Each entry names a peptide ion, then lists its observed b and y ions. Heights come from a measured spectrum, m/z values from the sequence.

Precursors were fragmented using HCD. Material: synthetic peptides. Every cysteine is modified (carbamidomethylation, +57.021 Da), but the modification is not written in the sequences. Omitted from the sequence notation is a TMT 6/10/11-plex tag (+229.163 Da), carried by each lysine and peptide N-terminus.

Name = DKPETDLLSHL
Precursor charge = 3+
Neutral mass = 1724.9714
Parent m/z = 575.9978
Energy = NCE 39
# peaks
- 269.161 / 15 (y2)
- 345.197 / 8 (b1)
- 351.731 / 5 (b2 2+)
- 356.193 / 5 (y3)
- 464.779 / 6 (b4 2+)
- 515.303 / 3 (b5 2+)
- 572.816 / 100 (b6 2+)
- 629.358 / 31 (b7 2+)
- 685.900 / 11 (b8 2+)
- 729.416 / 5 (b9 2+)
- 1144.625 / 1 (b6)

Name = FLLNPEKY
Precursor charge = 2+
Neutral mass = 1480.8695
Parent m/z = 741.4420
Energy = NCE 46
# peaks
- 182.081 / 2 (y1)
- 377.239 / 100 (b1)
- 383.221 / 2 (y4 2+)
- 490.323 / 79 (b2)
- 539.339 / 24 (y2)
- 603.407 / 31 (b3)
- 668.382 / 8 (y3)
- 717.450 / 26 (b4)
- 765.434 / 39 (y4)
- 814.502 / 2 (b5)
- 879.477 / 8 (y5)
- 943.545 / 3 (b6)
- 992.561 / 3 (y6)
- 1105.646 / 2 (y7)

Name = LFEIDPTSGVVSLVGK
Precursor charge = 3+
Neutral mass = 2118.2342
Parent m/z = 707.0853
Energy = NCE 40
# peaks
- 343.254 / 16 (b1)
- 376.276 / 37 (y1)
- 433.297 / 67 (y2)
- 490.323 / 9 (b2)
- 532.366 / 47 (y3)
- 619.365 / 24 (b3)
- 645.450 / 10 (y4)
- 831.550 / 9 (y6)
- 847.476 / 100 (b5)
- 1045.577 / 4 (b7)
- 1132.609 / 3 (b8)
- 1189.630 / 16 (b9)
- 1288.699 / 4 (b10)

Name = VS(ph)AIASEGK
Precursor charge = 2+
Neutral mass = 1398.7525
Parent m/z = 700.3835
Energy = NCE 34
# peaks
- 325.190 / 3 (y4 2+)
- 329.239 / 99 (b1)
- 376.276 / 35 (y1)
- 433.297 / 90 (y2)
- 496.237 / 19 (b2)
- 562.340 / 27 (y3)
- 567.274 / 10 (b3)
- 649.372 / 69 (y4)
- 680.358 / 28 (b4)
- 720.409 / 100 (y5)
- 751.395 / 12 (b5)
- 833.493 / 44 (y6)
- 904.530 / 56 (y7)
- 1071.528 / 6 (y8)

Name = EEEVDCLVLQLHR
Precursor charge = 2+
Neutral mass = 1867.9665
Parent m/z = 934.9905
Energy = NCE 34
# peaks
- 175.119 / 93 (y1)
- 312.178 / 26 (y2)
- 359.213 / 48 (b1)
- 425.262 / 13 (y3)
- 488.255 / 40 (b2)
- 553.320 / 15 (y4)
- 617.298 / 50 (b3)
- 666.405 / 20 (y5)
- 716.366 / 27 (b4)
- 765.473 / 14 (y6)
- 831.393 / 100 (b5)
- 878.557 / 10 (y7)
- 991.424 / 20 (b6)
- 1038.588 / 87 (y8)
- 1104.508 / 30 (b7)
- 1153.615 / 29 (y9)
- 1203.576 / 37 (b8)
- 1252.683 / 20 (y10)
- 1316.661 / 16 (b9)
- 1381.726 / 15 (y11)
- 1444.719 / 13 (b10)
- 1510.768 / 21 (y12)

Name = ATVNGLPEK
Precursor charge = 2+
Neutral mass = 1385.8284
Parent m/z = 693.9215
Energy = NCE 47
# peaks
- 301.207 / 79 (b1)
- 358.231 / 19 (y4 2+)
- 376.276 / 79 (y1)
- 402.255 / 82 (b2)
- 501.323 / 32 (b3)
- 505.318 / 14 (y2)
- 602.371 / 100 (y3)
- 615.366 / 52 (b4)
- 672.388 / 66 (b5)
- 715.455 / 7 (y4)
- 772.477 / 7 (y5)
- 785.472 / 13 (b6)
- 886.520 / 6 (y6)

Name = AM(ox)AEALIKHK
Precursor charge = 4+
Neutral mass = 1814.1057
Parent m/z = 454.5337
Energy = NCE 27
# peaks
- 257.171 / 24 (y2 2+)
- 290.869 / 10 (y3 3+)
- 328.564 / 20 (y4 3+)
- 366.258 / 16 (y5 3+)
- 376.276 / 57 (y1)
- 389.937 / 39 (y6 3+)
- 435.800 / 100 (y3 2+)
- 448.243 / 24 (b2)
- 480.620 / 6 (b9 3+)
- 492.342 / 86 (y4 2+)
- 513.335 / 37 (y2)
- 519.280 / 31 (b3)
- 548.884 / 53 (y5 2+)
- 584.403 / 63 (y6 2+)
- 648.322 / 24 (b4)
- 648.924 / 4 (y7 2+)
- 651.896 / 18 (b8 2+)
- 719.360 / 37 (b5)
- 832.444 / 16 (b6)

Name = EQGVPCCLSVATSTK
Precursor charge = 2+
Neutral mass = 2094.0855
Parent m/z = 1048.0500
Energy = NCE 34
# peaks
- 359.213 / 18 (b1)
- 376.276 / 17 (y1)
- 477.323 / 11 (y2)
- 487.271 / 15 (b2)
- 544.293 / 48 (b3)
- 564.355 / 17 (y3)
- 643.361 / 100 (b4)
- 665.403 / 18 (y4)
- 726.873 / 5 (y11 2+)
- 736.440 / 25 (y5)
- 740.414 / 2 (b5)
- 835.509 / 8 (y6)
- 900.445 / 2 (b6)
- 922.541 / 12 (y7)
- 1035.625 / 4 (y8)
- 1060.475 / 3 (b7)
- 1173.559 / 3 (b8)
- 1195.655 / 4 (y9)
- 1260.591 / 3 (b9)
- 1355.686 / 1 (y10)
- 1359.660 / 3 (b10)
- 1430.697 / 2 (b11)
- 1452.739 / 32 (y11)
- 1608.829 / 2 (y13)

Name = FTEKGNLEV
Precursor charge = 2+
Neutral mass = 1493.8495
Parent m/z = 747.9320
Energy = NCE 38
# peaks
- 247.129 / 1 (y2)
- 377.239 / 35 (b1)
- 478.286 / 13 (b2)
- 482.797 / 18 (b4 2+)
- 511.308 / 12 (b5 2+)
- 559.816 / 2 (y8 2+)
- 568.329 / 100 (b6 2+)
- 607.329 / 22 (b3)
- 624.871 / 44 (b7 2+)
- 689.393 / 87 (b8 2+)
- 888.535 / 12 (y6)
- 1017.578 / 6 (y7)
- 1021.608 / 2 (b5)
- 1118.625 / 15 (y8)
- 1135.651 / 3 (b6)